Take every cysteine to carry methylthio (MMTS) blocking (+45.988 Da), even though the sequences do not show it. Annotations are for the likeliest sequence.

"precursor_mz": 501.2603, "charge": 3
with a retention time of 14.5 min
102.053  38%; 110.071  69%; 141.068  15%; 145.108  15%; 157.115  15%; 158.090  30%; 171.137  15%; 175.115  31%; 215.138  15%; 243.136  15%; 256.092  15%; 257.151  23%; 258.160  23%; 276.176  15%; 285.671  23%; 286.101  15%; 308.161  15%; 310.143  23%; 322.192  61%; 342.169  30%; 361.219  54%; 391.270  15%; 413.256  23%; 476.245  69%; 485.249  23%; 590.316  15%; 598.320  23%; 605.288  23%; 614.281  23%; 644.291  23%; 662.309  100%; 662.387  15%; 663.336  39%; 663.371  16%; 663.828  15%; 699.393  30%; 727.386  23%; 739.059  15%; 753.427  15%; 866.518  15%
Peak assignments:
102.053 → immonium E
110.071 → immonium H
158.090 → y1-NH3
175.115 → y1
215.138 → internal EI-CO
243.136 → internal EI
257.151 → y2-NH3
322.192 → b3
361.219 → y3
476.245 → y4
485.249 → internal AHLY
598.320 → b5
605.288 → y5
644.291 → y6-H2O
662.309 → y6
727.386 → b6
Candidates, best first:
1. LAHLYEIGEDSVR (firm, 99%)
Theoretical neutral mass: 1500.7573 Da
Explained intensity: 57%
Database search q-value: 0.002
Organism: Corchorus olitorius
Observed mass: 1500.759 Da
Stretches of unproven order: L1-H3, L4-Y5, S11-V12

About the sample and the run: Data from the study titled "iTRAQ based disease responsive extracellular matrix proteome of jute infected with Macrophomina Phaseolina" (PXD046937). The sample under study is from Corchorus olitorius. The sample: run type: fraction series; material: seedling extracellular matrix; extract: CaCl2-extracted cell wall proteins; itraq mix: uninfected control (114), Macrophomina phaseolina infected 24 h (115), 48 h (116), 96 h (117); fraction: SCX fraction 8. Protein cleavage by trypsin. Tandem mass spectra were obtained on TripleTOF 6600.